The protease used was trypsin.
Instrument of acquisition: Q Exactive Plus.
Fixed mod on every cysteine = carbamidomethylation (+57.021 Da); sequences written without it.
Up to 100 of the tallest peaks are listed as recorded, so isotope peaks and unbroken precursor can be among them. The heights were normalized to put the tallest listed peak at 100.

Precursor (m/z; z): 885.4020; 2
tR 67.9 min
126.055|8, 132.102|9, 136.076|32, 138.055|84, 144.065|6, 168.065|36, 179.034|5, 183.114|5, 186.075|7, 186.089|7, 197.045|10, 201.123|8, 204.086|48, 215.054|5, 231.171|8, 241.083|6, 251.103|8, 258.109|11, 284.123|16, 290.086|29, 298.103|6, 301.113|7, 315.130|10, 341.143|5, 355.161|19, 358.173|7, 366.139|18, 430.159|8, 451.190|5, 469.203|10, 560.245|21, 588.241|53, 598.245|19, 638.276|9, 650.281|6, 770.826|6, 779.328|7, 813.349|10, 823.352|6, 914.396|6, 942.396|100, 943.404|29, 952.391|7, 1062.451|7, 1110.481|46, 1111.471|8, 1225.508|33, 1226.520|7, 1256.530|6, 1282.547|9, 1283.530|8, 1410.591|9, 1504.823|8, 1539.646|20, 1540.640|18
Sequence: YSEAHPQEPADGQEVL
Est. probability: 0.99
PTMs: none | Elemental formula: C76H112N20O29 | Explained intensity: 60% | Stretches of unproven order: Y1-S2, E3-A4, P6-Q7, P9-A10
Ions assigned: y1 132.102 | y2 231.171 | b2 251.103 | b4 451.190 | b5 588.241 | b7 813.349 | b8 942.396 | b10 1110.481 | b11 1225.508 | b12 1282.547 | b13 1410.591 | b14 1539.646 | a5 560.245 | a8 914.396 | int GQ 186.089 | int QE 258.109 | int PAD 284.123 | int DGQ 301.113 | int GQE 315.130 | int PADG 341.143 | int PQE 355.161 | int DGQE 430.159 | int PADGQ 469.203 | int PADGQE 598.245 | int PQEPAD 638.276 | imm. Y 136.076 | b8 isotope 943.404 | b11 isotope 1226.520 | b14 isotope 1540.640